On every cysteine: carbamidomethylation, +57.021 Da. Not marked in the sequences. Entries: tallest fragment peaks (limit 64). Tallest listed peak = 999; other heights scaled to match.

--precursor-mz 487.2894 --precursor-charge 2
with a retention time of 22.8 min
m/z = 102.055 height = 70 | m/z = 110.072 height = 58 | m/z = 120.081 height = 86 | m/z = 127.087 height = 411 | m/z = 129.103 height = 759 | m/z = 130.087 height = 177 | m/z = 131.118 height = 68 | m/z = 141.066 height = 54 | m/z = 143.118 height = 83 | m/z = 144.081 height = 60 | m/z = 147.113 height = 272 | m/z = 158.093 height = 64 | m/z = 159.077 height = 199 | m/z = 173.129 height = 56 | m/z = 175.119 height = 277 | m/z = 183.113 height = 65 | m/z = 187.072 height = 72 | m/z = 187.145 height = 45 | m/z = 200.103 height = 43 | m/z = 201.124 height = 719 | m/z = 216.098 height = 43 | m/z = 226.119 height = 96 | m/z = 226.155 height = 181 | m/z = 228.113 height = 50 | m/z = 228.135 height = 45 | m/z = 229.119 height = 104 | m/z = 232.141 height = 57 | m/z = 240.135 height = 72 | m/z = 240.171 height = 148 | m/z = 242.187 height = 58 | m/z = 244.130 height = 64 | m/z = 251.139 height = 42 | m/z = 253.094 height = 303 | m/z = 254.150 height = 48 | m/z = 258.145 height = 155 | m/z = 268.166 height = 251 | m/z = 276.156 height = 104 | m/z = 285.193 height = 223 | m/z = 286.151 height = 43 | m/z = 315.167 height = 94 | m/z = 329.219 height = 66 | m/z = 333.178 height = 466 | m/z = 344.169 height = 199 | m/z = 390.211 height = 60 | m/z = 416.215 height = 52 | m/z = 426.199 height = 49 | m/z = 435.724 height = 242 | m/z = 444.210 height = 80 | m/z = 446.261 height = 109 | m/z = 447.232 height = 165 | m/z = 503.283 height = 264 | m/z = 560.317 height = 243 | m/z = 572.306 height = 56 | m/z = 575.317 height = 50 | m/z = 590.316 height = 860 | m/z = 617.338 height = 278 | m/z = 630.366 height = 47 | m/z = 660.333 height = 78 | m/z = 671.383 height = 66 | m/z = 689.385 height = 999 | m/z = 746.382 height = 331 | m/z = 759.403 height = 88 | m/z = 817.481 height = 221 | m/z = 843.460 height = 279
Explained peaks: 102.055 = immonium E; 129.103 = a1+; 130.087 = y1-NH3+; 147.113 = y1+; 159.077 = internal-GE-CO; 187.072 = internal-GE; 226.119 = internal-VSG-H2O; 228.135 = internal-GLG; 244.130 = internal-VSG; 258.145 = y2-H2O+; 268.166 = b2-NH3+; 276.156 = y2+; 285.193 = b2+; 315.167 = y3-H2O+; 333.178 = y3+; 446.261 = y4+; 503.283 = y5+; 572.306 = y6-H2O+; 590.316 = y6+; 689.385 = y7+; 817.481 = y8+
Shortlist:
  (carb)-IKVSGLGEK | 99%
Monoisotopic mass: 972.5604 Da
Error: +4.0 ppm
Intensity explained: 50%
Cleavages seen: 8 of 8
Taxon: Homo sapiens
Order not fixed by the main ion series: none

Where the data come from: Sample from Homo sapiens. Sample conditions: clinical group: histologically normal; time: adult; material: platelets; extract: SDS-PAGE gel protein fractionation; method: gel fractionation, LTQ Orbitrap Velos; fraction: 36. For digestion, trypsin was used. Fragmented using HCD.